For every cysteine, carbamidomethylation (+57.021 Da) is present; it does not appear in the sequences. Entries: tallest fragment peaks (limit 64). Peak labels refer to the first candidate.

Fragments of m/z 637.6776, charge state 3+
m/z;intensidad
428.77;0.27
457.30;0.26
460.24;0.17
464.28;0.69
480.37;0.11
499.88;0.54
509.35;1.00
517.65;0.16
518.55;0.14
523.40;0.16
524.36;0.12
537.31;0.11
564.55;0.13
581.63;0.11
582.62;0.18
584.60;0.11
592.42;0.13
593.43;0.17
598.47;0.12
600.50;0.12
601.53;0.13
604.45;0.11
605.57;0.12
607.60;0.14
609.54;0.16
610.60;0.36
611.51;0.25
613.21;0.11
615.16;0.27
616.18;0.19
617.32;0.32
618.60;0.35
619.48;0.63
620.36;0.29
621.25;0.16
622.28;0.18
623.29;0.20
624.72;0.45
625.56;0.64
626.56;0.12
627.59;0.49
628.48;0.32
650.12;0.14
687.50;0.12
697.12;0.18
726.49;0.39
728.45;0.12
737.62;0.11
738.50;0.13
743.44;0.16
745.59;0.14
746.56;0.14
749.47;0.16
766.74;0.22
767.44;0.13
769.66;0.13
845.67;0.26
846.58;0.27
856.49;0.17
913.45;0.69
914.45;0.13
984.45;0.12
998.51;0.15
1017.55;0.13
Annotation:
b8++	464.28
y8+	913.45
b9++	499.88
b13++	726.49
y8++	457.30
b7+	856.49
y4+	460.24
b6+	743.44
b9+	998.51
y8+ isotope	914.45
y6+	687.50
y9+	984.45
Proposed peptide: LQM(ox)QLIIAAPENISPEK (90%)
PTMs: oxidation on M3
Monoisotopic mass: 1910.0183 Da
Precursor error: -3.8 ppm
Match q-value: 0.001
Measured neutral mass: 1910.011 Da
Order taken from the database: L1-I6, P10-E11, N12-I13, S14-K17

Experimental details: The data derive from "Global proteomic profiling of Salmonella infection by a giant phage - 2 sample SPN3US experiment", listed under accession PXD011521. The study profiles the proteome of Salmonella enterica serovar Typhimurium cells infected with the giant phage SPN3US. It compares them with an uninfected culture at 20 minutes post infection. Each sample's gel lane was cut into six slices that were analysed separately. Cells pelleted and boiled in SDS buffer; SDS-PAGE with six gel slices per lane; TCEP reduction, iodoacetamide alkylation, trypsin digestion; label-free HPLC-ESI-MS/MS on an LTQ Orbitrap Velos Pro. For digestion, trypsin was used. The mass spectrometer was LTQ Orbitrap Velos. Fragment tolerance: 0.5 m/z.